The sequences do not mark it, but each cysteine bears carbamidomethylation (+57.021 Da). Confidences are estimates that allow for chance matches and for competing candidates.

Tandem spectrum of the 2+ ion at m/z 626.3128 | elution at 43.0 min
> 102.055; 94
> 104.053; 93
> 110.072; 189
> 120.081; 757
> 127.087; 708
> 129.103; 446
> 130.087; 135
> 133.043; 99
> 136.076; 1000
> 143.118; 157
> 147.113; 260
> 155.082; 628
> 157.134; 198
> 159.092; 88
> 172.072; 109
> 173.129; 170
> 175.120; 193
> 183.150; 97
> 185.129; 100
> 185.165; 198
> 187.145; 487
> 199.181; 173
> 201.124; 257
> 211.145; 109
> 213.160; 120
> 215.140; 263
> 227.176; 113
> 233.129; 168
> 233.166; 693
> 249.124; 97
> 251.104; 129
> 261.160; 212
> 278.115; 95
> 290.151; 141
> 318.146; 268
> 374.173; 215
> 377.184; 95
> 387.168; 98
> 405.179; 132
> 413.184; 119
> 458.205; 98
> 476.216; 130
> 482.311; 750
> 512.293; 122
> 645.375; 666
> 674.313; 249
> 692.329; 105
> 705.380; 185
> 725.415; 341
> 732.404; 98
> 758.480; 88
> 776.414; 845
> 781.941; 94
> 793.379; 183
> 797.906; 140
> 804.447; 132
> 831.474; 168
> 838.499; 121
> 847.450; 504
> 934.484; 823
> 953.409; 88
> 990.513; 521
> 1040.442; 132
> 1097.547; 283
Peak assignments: {"immonium Y": 136.076, "y6": 776.414, "y8": 934.484, "y4": 482.311, "a2": 127.087, "y5": 645.375, "b2": 155.082, "y7": 847.450, "y9": 1097.547, "b3": 318.146, "a3": 290.151, "b4": 405.179, "b5": 476.216, "int(YS)": 251.104, "int(PL)": 211.145, "b5-18": 458.205, "b4-18": 387.168, "int(PL-28)": 183.150, "a4": 377.184, "immonium M": 104.053}
Suggested sequence: GPYSAMYPLRP (prob. 99%)
Elemental formula: C58H86N14O15S
Backbone bonds with an ion: 6 of 10
Termini: one end was not made by the enzyme
Order not fixed by the main ion series: G1-P2, P8-P11

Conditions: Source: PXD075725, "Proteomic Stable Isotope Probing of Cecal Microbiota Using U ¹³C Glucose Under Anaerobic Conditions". Sample details: organism: mouse cecal microbiota; treatment: 100% U-13C glucose labelling; medium: deoxygenated M9 medium with 0.3 g/L sodium thioglycolate; setting: anaerobic incubation. Protein cleavage by trypsin. Spectra were recorded on Orbitrap Fusion Lumos using HCD fragmentation.